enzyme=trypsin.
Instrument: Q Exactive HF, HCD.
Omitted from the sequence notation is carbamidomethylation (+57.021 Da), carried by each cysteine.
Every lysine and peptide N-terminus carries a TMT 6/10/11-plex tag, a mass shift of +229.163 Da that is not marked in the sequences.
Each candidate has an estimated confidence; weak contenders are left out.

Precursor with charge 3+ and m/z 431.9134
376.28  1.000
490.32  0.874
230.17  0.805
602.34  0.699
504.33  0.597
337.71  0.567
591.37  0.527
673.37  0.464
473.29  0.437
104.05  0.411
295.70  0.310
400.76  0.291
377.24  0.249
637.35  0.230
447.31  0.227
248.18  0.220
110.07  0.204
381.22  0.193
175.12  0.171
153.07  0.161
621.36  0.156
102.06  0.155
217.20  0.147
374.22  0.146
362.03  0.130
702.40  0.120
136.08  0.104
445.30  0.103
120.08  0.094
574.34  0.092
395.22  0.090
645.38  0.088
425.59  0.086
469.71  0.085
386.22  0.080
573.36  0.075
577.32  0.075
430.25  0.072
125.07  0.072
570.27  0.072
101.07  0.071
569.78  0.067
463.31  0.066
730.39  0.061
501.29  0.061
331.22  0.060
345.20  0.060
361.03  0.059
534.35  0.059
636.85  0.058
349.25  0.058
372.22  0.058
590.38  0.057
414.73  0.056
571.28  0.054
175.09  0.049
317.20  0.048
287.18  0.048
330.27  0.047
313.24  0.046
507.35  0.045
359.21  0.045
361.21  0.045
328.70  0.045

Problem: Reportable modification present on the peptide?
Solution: Nope.

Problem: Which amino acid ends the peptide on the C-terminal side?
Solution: The residue is lysine (K).

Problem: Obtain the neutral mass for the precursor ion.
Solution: Neutral mass = 3 × (m/z − 1.00728) = 1292.718 Da.

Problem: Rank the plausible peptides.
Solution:
- SGVEAMNK (0.99)

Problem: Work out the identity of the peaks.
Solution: 102.06 is imm(E) | 104.05 is imm(M) | 230.17 is cleaved tag | 317.20 is b1 | 374.22 is b2 | 376.28 is y1 | 445.30 is a3 | 473.29 is b3 | 490.32 is y2 | 574.34 is a4 | 602.34 is b4 | 621.36 is y3 | 645.38 is a5 | 673.37 is b5

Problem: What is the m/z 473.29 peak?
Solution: The signal at m/z 473.29 is annotated b3: the first 3 residues (SGV), charge 1+.

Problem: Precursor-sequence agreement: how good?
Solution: +1.5 ppm, based on a calculated m/z of 431.9127.